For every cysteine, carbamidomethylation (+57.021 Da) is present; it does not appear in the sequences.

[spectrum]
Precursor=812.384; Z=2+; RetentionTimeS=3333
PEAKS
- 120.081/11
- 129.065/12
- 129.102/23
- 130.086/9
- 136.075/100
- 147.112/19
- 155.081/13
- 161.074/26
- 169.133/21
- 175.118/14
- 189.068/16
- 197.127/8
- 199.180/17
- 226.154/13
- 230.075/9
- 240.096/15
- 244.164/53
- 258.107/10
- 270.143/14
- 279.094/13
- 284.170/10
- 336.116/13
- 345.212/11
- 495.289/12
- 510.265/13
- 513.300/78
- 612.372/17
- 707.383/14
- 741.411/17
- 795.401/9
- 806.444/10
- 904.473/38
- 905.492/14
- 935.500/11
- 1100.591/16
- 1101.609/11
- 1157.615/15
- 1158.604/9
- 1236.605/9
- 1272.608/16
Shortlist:
1. GMYDGPVYEVPATPK | 0.99
Elemental formula: C74H110N16O23S
Monoisotopic mass: 1622.7650 Da
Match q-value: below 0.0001
From protein: Dihydropyrimidinase-related protein 1 (Crmp1, P97427)
Taxon: Mus musculus
Order not fixed by the main ion series: G1-M2, Y3-D4, P6-V7, P11-A12
Peak assignments:
- 129.102: y1-H2O
- 130.086: y1-NH3
- 136.075: imm. Y
- 147.112: y1
- 155.081: int(GP)
- 161.074: a2
- 169.133: int(PV-CO)
- 189.068: b2
- 197.127: int(PV)
- 226.154: y2-H2O
- 244.164: y2
- 270.143: int(PAT)
- 279.094: int(YD)
- 336.116: int(YDG)
- 345.212: y3
- 495.289: y5-H2O
- 513.300: y5
- 612.372: y6
- 741.411: y7
- 904.473: y8
- 1100.591: y10
- 1157.615: y11

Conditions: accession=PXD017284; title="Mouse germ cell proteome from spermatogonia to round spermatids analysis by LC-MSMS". The sample was sourced from Mus musculus. Experimental condition: material: male germ cells; fraction: fraction 1. Digest: trypsin. Mass spectrometer: Q Exactive HF. Fragmentation method: HCD.